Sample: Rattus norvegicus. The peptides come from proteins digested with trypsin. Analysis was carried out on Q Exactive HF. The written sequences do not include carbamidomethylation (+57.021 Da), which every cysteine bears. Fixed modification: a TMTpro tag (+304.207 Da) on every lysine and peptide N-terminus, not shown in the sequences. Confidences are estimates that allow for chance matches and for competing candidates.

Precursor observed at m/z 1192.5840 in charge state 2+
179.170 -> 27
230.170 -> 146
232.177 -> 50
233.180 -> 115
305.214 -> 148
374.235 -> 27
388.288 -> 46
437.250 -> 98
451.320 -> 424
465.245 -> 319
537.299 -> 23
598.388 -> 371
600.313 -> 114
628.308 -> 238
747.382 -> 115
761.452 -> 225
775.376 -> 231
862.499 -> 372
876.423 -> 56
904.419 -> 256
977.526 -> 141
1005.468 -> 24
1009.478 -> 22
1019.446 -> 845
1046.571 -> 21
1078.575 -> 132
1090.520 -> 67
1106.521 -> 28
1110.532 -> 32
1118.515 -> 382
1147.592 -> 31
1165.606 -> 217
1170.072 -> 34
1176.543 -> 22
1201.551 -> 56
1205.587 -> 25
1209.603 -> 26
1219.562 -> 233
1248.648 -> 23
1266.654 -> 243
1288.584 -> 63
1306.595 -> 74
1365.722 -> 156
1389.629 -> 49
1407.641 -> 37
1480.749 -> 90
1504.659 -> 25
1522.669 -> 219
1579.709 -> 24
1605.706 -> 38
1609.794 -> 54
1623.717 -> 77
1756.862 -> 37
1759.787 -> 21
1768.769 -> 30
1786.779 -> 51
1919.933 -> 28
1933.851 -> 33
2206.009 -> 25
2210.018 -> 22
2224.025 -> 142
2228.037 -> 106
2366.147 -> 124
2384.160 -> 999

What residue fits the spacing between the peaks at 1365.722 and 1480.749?
A difference of 115.027 is observed; it matches aspartate (D), residue mass 115.027.

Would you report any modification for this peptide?
No, there is none to report.

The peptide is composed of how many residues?
14 amino acid residues.

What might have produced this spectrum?
CYFEDVTSTDTYFK (almost certain, 99%)

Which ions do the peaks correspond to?
2384.160 prec, 1019.446 b5, 451.320 y1, 1118.515 b6, 862.499 y4, 598.388 y2, 465.245 b1, 904.419 b4, 1266.654 y8, 628.308 b2, 1219.562 b7, 775.376 b3, 761.452 y3, 1522.669 b10, 1165.606 y7, 1365.722 y9, 305.214 whole tag, 977.526 y5, 1078.575 y6, 747.382 a3, 600.313 a2, 437.250 a1, 1480.749 y10, 1623.717 b11, 1306.595 b8, 1090.520 a6, 1288.584 b8-H2O, 876.423 a4, 1201.551 b7-H2O, 1609.794 y11, 1786.779 b12, 1389.629 b9-H2O, 1605.706 b11-H2O, 1756.862 y12, 1407.641 b9, 1933.851 b13, 1147.592 y7-H2O, 1768.769 b12-H2O, 1919.933 y13, 1504.659 b10-H2O, 1248.648 y8-H2O

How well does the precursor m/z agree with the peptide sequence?
Using the theoretical m/z of 1192.5842, one obtains an error of -0.2 ppm.

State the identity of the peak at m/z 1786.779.
That peak, m/z 1786.779, is b12: the first 12 residues (CYFEDVTSTDTY), charge 1+.

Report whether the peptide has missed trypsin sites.
Count: 0.

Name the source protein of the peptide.
Synaptic vesicle glycoprotein 2B (Sv2b, Q63564), residues 477 to 490.